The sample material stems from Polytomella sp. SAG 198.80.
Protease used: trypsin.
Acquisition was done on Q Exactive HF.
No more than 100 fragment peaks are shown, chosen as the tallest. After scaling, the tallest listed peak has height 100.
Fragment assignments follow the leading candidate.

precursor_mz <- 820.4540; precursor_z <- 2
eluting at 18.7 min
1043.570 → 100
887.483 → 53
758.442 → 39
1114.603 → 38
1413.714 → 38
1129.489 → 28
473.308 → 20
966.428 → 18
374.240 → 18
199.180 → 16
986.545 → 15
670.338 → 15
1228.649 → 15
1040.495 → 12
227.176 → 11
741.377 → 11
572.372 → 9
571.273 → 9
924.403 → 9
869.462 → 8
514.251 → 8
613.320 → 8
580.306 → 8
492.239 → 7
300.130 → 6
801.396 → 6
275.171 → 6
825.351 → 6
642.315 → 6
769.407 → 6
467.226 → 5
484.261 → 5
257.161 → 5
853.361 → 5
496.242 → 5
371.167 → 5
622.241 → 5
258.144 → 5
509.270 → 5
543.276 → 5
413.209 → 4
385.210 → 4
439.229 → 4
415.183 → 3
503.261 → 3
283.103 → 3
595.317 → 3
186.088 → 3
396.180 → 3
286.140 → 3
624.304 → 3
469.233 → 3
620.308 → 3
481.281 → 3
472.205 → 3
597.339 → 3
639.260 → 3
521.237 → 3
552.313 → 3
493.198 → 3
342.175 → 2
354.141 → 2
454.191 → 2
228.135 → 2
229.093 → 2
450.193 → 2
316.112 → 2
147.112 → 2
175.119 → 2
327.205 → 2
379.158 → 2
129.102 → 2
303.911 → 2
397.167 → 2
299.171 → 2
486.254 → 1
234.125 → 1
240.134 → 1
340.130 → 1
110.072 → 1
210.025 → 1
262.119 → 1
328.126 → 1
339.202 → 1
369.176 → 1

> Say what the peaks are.
1043.570 -> y10, 887.483 -> y8, 758.442 -> y7, 1114.603 -> y11, 1413.714 -> y14, 473.308 -> y4, 374.240 -> y3, 199.180 -> a2, 986.545 -> y9, 1228.649 -> y12, 227.176 -> b2, 572.372 -> y5, 869.462 -> y8-H2O, 580.306 -> b6-NH3, 300.130 -> int(ANN), 275.171 -> y2, 257.161 -> y2-H2O, 371.167 -> int(ANNA), 258.144 -> y2-NH3, 509.270 -> b5-NH3, 385.210 -> int(GEVV), 415.183 -> int(VEGE), 186.088 -> int(AN), 286.140 -> int(GVE), 597.339 -> b6, 342.175 -> int(NAGV), 228.135 -> int(VQ), 229.093 -> int(NN), 316.112 -> int(EGE), 147.112 -> y1, 327.205 -> int(VVQ), 129.102 -> y1-H2O, 299.171 -> int(IAN)

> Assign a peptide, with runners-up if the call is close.
IIANNAGVEGEVVVQK, probability 99%

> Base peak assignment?
Ion y10 is the peak at m/z 1043.570: the last 10 residues (GVEGEVVVQK), charge 1+.

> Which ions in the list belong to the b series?
b2 and b6.

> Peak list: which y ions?
y1, y2, y3, y4, y5, y7, y8, y9, y10, y11, y12 and y14.